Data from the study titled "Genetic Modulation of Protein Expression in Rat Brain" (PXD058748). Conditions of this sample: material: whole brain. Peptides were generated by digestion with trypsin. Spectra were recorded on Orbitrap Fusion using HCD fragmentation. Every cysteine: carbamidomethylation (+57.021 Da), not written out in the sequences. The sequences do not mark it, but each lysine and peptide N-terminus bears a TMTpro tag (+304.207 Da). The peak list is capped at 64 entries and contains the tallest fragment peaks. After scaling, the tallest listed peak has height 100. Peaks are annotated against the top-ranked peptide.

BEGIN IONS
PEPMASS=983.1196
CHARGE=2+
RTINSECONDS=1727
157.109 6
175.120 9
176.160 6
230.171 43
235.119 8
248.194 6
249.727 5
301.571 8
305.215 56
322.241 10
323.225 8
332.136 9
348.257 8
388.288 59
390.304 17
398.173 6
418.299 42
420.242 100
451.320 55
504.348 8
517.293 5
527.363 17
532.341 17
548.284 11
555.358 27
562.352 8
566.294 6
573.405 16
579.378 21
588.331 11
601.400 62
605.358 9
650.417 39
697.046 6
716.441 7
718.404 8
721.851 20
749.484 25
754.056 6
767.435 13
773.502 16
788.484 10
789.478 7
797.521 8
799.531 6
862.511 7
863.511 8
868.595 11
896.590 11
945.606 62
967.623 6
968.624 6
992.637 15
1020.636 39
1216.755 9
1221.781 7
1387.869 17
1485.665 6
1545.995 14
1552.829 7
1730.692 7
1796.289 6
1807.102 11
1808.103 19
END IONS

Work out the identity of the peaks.
451.320 [y1] | 579.378 [y2] | 650.417 [y3] | 749.484 [y4] | 945.606 [y6] | 1545.995 [y9] | 773.502 [y9++] | 420.242 [b1] | 517.293 [b2] | 588.331 [b3] | 1020.636 [b4] | 1216.755 [b6] | 562.352 [y2-NH3] | 992.637 [a4] | 601.400 [int. PAK] | 797.521 [int. PAKPV] | 896.590 [int. PAKPVV] | 305.215 [tag ion]

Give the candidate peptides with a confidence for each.
DPAKPVVAQK
Chance of being right: 0.99

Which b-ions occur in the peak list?
b1, b2, b3, b4 and b6.

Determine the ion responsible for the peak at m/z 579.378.
m/z 579.378 is due to y2, that is, the last 2 residues (QK), charge 1+.

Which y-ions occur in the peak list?
y1, y2, y3, y4, y6 and y9.